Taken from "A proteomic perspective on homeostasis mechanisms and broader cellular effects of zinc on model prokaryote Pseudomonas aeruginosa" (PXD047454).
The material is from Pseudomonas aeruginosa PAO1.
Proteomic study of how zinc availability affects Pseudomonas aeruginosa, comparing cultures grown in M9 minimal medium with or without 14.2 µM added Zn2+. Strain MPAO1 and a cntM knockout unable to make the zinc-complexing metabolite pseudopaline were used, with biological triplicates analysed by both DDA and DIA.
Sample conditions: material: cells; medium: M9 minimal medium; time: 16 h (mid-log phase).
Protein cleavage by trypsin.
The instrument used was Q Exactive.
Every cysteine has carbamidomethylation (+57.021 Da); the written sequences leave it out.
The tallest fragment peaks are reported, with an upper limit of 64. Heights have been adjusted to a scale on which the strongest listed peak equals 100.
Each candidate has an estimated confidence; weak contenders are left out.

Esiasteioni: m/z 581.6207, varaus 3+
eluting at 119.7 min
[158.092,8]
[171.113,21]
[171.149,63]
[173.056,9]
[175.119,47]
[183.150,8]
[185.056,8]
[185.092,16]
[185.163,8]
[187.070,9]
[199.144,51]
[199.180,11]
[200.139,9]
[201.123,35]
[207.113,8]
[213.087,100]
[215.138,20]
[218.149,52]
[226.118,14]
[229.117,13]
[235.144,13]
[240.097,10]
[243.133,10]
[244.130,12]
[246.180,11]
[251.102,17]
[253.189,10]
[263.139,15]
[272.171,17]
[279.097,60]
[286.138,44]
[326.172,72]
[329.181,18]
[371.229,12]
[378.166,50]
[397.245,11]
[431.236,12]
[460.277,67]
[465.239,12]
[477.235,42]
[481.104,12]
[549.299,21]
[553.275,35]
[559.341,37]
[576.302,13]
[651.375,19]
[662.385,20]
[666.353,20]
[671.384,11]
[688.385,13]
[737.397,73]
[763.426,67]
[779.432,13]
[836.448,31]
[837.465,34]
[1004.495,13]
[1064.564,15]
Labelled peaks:
  218.149 y2 +AK
  460.277 y4 +LE
  559.341 y5 +V
  688.385 y6 +E
  1004.495 y9 +DSN
  199.144 b2 +VV
  477.235 b4 +YD
  576.302 b5 +V
  200.139 y2-H2O
  201.123 y2-NH3
  329.181 y3-H2O
  171.149 a2
  378.166 internal-VYD
ID: VVYDVYDSNEVLEAK, 99%
Intensity explained: 31%
Bonds covered: 8 of 14
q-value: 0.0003
From protein: Putrescine-binding periplasmic protein SpuD (spuD, Q9I6J1)
Position in protein: 55-69